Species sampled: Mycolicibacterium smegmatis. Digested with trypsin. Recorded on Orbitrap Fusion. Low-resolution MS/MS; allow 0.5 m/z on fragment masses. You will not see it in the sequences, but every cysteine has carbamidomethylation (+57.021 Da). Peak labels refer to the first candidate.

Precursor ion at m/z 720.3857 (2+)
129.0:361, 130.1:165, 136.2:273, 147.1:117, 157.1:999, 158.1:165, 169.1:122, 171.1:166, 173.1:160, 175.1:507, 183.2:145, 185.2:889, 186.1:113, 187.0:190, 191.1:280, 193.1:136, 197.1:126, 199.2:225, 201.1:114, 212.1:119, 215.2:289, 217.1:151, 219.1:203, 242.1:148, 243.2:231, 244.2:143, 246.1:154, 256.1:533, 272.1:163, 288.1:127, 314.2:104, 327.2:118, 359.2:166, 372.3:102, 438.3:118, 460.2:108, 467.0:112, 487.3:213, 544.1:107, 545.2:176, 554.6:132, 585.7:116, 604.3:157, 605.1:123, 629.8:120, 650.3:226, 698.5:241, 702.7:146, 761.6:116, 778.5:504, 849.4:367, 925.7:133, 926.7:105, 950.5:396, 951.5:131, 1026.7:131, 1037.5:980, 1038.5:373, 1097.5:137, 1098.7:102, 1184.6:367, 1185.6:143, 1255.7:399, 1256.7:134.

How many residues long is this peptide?
Residue count: 13.

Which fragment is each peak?
y1 175.1 | y2 246.1 | y3 359.2 | y4 487.3 | y5 650.3 | y6 778.5 | y7 849.4 | y8 950.5 | y9 1037.5 | y10 1184.6 | y11 1255.7 | b2 185.2 | b3 256.1 | a2 157.1 | Y immonium 136.2 | y8 13C 951.5 | y9 13C 1038.5 | y10 13C 1185.6 | y11 13C 1256.7

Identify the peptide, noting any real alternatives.
AIAFSTAQYQLAR
Probability: 0.99
Lower-ranked matches: nothing close

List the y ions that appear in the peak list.
y1, y2, y3, y4, y5, y6, y7, y8, y9, y10 and y11.